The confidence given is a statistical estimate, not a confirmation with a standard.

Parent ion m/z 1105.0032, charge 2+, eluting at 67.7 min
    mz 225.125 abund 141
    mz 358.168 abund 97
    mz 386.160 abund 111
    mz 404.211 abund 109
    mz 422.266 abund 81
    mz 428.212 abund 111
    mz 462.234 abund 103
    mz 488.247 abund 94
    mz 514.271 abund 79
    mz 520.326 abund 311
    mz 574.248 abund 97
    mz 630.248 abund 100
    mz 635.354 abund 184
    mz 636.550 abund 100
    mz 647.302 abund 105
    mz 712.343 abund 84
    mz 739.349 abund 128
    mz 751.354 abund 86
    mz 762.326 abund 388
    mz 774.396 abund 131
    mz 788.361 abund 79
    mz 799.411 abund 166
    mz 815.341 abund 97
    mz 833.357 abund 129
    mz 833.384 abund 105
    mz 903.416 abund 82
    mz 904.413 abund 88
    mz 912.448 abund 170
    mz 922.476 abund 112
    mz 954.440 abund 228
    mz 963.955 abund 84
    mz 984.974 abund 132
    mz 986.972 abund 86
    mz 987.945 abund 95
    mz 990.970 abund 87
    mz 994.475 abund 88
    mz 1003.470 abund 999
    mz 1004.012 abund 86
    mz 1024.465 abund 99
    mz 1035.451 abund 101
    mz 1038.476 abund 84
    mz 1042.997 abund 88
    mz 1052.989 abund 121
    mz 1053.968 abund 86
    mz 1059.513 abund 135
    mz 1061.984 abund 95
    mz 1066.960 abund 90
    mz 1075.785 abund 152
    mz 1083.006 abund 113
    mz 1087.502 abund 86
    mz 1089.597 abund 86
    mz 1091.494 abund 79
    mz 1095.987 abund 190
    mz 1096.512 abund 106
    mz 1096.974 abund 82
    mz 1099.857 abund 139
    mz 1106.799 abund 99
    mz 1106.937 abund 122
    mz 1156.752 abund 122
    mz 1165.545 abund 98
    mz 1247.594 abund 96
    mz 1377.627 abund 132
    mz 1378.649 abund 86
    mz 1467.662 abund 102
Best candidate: STNTKDDAEGMFNYDVFVR [99%]
Modifications: none
Chemical formula: C95H141N25O34S
Calculated mass: 2207.9793 Da
Precursor error: +5.7 ppm
Matched intensity: 16%
Neutral mass: 2207.992 Da
Fragment annotation: 520.326 is y4; 635.354 is y5; 1247.594 is y10; 903.416 is y15++; 647.302 is b6; 762.326 is b7; 1095.987 is precursor-H2O++

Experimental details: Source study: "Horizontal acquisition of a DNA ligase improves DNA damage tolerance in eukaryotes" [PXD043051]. Material from Adineta vaga was analysed. Sample conditions: material: whole animal soluble protein extract. The digest was prepared with trypsin. Recorded on timsTOF Pro.